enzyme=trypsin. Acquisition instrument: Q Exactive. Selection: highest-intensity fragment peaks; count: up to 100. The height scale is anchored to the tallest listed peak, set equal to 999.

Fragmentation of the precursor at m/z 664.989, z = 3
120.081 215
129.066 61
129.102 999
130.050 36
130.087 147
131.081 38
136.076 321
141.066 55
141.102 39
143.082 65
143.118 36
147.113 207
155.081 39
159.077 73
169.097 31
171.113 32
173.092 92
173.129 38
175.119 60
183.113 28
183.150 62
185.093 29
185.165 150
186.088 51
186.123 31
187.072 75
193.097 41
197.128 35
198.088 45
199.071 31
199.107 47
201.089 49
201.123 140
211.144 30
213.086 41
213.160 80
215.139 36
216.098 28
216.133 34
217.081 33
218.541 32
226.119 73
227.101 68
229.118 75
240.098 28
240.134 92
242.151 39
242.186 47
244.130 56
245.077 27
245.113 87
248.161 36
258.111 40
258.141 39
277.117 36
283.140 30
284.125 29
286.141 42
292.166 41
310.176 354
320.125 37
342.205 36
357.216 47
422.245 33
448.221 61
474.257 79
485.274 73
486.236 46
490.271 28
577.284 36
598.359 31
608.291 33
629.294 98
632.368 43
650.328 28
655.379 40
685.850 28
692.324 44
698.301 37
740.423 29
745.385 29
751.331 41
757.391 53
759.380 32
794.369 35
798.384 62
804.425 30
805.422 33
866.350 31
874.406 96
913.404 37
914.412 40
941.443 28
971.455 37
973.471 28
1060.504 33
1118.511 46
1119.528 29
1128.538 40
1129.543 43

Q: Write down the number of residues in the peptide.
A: Length: 18 residues.

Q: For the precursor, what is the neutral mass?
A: Subtract 1.00728 from the m/z and multiply the result by 3: 1991.945 Da.

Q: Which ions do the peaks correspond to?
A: 120.081 -> Imm-F; 129.066 -> b2; 129.102 -> y1-H2O; 130.087 -> y1-NH3; 136.076 -> Imm-Y; 147.113 -> y1; 242.151 -> b3; 286.141 -> int DIG; 292.166 -> y2-H2O; 310.176 -> y2; 320.125 -> int GFD; 357.216 -> int IKD; 448.221 -> int KGFD; 485.274 -> b5; 598.359 -> b6; 629.294 -> y5; 655.379 -> b7; 698.301 -> y12++; 757.391 -> y6; 973.471 -> y8; 1060.504 -> y9

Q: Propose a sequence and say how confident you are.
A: GAIKDIGYDSSEKGFDYK
Estimated confidence: 99%
Alternative assignments: none close

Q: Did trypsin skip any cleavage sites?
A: 2 in total, after K4 and K13.

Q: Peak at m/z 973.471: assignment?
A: The annotation at m/z 973.471 is y8, which stands for the last 8 residues (SEKGFDYK), charge 1+.

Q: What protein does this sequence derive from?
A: S-adenosylmethionine synthase (AA0117_g5171, A0A4Q4NJV2, Alternaria alternata), residues 79 to 96 (shared; other genes: 1).

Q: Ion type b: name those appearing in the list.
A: b2, b3, b5, b6 and b7.